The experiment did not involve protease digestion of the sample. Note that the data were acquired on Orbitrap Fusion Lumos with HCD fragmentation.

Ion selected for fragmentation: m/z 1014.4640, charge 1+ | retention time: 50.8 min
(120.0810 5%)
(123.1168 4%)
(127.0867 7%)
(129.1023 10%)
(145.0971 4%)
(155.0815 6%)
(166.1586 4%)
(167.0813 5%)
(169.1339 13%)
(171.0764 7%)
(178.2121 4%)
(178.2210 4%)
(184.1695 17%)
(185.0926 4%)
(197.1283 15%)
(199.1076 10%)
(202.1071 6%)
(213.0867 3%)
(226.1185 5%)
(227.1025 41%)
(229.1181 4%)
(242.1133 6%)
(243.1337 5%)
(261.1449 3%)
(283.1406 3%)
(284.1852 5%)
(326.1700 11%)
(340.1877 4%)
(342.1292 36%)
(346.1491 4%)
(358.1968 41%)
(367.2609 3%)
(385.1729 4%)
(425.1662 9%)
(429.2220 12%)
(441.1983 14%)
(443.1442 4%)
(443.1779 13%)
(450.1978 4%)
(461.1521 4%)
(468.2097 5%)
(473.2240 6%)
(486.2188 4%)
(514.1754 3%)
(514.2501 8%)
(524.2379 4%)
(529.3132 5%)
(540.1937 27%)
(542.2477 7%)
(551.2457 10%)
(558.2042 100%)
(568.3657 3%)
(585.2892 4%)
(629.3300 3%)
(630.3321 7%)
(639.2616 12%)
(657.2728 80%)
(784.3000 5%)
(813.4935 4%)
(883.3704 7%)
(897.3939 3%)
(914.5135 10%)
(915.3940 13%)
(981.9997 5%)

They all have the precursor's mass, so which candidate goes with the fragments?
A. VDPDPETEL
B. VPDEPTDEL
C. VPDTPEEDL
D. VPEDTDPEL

D

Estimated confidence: 99%
Labelled peaks:
int(PEDTD)	558.2042
b6	657.2728
y3	358.1968
int(PED)	342.1292
b2	197.1283
b4	441.1983
y8	915.3940
int(PEDT)	443.1779
a2	169.1339
b6-H2O	639.2616
b3	326.1700
a5	514.2501
b8	883.3704
b5	542.2477
y4	473.2240
y2-H2O	243.1337
b5-H2O	524.2379
y3-H2O	340.1877
int(EDTD)	461.1521
y2	261.1449